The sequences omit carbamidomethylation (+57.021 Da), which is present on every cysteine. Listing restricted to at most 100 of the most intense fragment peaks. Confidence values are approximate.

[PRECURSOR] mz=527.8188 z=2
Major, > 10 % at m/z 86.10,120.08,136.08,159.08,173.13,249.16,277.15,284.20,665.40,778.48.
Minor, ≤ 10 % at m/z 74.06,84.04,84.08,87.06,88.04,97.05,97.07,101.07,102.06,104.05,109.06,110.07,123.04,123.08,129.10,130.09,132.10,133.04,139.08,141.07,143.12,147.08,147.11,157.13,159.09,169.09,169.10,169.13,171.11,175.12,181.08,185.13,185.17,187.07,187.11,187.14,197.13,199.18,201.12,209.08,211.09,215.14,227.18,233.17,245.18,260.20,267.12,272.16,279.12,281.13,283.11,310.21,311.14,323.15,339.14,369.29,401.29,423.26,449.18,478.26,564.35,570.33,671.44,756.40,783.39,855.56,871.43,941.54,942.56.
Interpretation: IYLTYLLR
ID confidence: 99%
PTMs: none
Molecular formula: C52H83N11O12
Calculated mass: 1053.6223 Da
Precursor error: +0.7 ppm
Bonds covered: 6 of 7
Taxon: Giardia intestinalis
Measured neutral mass: 1053.623 Da
Stretches of unproven order: none
Annotated peaks:
ion	m/z
imm. T	74.06
imm. L/I	86.10
imm. Y	136.08
y1	175.12
int LT-CO	187.14
int LT-H2O	197.13
int LL-CO	199.18
int LT	215.14
int LL	227.18
a2	249.16
b2	277.15
y3	401.29
y4	564.35
y5	665.40
y6	778.48
y7	941.54

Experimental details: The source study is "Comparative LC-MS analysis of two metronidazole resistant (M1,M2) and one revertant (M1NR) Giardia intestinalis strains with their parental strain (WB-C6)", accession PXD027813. The biological source of the sample is Giardia lamblia ATCC 50803. Experimental condition: material: trophozoite cells; medium: TYI-S-33; strain: WB-C6; genotype: parental, metronidazole sensitive. The digesting enzyme was trypsin. How were the spectra acquired? On Q Exactive Plus, using HCD.